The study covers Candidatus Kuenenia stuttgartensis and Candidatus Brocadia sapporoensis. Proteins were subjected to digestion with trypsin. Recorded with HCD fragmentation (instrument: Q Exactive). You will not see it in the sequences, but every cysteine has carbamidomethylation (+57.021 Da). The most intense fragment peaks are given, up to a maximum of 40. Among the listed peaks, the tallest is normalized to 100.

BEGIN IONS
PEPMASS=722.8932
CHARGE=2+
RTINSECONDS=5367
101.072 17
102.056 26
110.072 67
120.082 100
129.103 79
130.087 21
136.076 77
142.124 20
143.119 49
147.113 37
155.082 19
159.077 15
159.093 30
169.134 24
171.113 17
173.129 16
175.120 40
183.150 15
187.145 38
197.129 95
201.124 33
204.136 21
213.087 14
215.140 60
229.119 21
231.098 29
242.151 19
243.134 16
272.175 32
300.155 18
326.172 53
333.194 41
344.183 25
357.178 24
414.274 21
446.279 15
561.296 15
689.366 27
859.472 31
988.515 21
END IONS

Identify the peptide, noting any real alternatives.
ITEIEGLGADIWK (very strong, 99%)

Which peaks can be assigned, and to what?
102.056 imm E | 129.103 y1-18 | 130.087 y1-17 | 147.113 y1 | 159.093 imm W | 187.145 a2 | 197.129 b2-18 | 215.140 b2 | 242.151 int LGA | 300.155 int IEG | 326.172 b3-18 | 333.194 y2 | 344.183 b3 | 357.178 int EGLG | 446.279 y3 | 689.366 y6 | 859.472 y8 | 988.515 y9

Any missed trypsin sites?
No missed cleavages.